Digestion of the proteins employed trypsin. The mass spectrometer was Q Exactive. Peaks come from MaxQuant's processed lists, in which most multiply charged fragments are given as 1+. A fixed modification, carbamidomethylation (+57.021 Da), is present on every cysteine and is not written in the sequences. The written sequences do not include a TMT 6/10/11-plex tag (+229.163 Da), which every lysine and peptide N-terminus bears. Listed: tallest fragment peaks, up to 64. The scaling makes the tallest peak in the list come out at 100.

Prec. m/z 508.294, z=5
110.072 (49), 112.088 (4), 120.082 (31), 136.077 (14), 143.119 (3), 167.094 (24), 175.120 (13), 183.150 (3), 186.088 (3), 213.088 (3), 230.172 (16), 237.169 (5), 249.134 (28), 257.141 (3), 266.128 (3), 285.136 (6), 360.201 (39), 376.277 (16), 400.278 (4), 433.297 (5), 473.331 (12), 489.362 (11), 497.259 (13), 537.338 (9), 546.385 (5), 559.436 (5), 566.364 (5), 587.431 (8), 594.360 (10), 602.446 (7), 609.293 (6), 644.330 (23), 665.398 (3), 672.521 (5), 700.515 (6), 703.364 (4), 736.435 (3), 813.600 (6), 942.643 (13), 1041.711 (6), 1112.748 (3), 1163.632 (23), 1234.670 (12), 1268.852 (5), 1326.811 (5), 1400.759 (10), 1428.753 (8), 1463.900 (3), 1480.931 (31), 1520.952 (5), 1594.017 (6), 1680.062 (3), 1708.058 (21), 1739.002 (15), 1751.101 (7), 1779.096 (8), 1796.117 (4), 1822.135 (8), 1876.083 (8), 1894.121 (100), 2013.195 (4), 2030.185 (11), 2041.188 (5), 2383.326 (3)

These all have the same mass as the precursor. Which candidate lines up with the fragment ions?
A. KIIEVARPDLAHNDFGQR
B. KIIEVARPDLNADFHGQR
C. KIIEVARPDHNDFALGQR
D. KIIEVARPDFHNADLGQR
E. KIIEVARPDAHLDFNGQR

B, that is, KIIEVARPDLNADFHGQR. b and y ion matches: 11 for A, 18 for B, 10 for C, 10 for D and 10 for E.

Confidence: 0.99
Fragment assignments: b13+ 1894.121 | H immonium 110.072 | y3+ 360.201 | F immonium 120.082 | b9+ 1480.931 | y4++ 249.134 | y5+ 644.330 | b11+ 1708.058 | intact tag 230.172 | y4+ 497.259 | y1+ 175.120 | b4+ 942.643 | b12+ 1779.096 | b1+ 587.431 | a12+ 1751.101 | int FH 285.136 | b2+ 700.515 | b5+ 1041.711 | b10+ 1594.017 | b3+ 813.600 | b14+ 2041.188 | a1+ 559.436 | b7+ 1268.852 | a2+ 672.521 | a14+ 2013.195 | R-NH3 immonium 112.088 | a11+ 1680.062 | int FH-CO 257.141 | int NA 186.088 | b9-NH3+ 1463.900 | b6+ 1112.748 | int PD 213.088